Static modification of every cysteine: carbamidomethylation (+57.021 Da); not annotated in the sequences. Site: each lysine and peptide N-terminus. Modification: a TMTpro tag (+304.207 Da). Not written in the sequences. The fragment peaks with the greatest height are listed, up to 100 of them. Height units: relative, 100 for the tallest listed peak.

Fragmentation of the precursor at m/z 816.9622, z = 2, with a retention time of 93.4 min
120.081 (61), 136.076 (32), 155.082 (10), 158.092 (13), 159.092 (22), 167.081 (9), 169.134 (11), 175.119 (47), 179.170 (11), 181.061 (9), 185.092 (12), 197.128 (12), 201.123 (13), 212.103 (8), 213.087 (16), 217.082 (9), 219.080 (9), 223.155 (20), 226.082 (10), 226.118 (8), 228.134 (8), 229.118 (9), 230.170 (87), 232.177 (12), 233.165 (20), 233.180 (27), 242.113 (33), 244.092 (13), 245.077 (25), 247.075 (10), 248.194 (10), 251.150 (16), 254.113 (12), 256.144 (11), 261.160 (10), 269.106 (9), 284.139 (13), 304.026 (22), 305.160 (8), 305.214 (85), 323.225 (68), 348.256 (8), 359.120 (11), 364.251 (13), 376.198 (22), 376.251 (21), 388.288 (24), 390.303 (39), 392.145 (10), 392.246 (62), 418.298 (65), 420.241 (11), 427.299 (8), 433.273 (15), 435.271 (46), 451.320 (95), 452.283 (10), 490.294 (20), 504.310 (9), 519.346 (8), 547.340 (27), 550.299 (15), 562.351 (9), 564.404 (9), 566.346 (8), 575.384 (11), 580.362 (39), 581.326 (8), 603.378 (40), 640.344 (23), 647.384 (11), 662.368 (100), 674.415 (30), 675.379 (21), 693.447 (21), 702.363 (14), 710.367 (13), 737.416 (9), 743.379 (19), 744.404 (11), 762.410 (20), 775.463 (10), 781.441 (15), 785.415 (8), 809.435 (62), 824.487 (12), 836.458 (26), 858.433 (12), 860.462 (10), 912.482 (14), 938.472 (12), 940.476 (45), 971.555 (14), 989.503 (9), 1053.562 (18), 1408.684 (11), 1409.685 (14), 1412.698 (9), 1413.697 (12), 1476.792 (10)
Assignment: LEDFMIEK
Estimated confidence: confident, 99%
Molecular formula: C62[13C]14H123N11[15N]4O21S; Calculated mass: 1631.9090 Da; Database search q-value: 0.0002; Observed mass: 1631.910 Da
Annotated peaks:
| m/z | ion |
|---|---|
| 120.081 | immonium F |
| 305.214 | intact tag |
| 390.303 | a1 |
| 392.145 | internal-EDF |
| 418.298 | b1 |
| 451.320 | y1 |
| 519.346 | a2 |
| 547.340 | b2 |
| 562.351 | y2-H2O |
| 580.362 | y2 |
| 662.368 | b3 |
| 693.447 | y3 |
| 781.441 | a4 |
| 809.435 | b4 |
| 824.487 | y4 |
| 912.482 | a5 |
| 940.476 | b5 |
| 971.555 | y5 |
| 1053.562 | b6 |

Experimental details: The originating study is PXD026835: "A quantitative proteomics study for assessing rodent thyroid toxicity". Biological source: Rattus norvegicus. Conditions of this sample: strain: Wistar (RjHan:WI), male; material: liver; fraction: 2. Peptides were generated by digestion with trypsin. Setup: Q Exactive HF, HCD.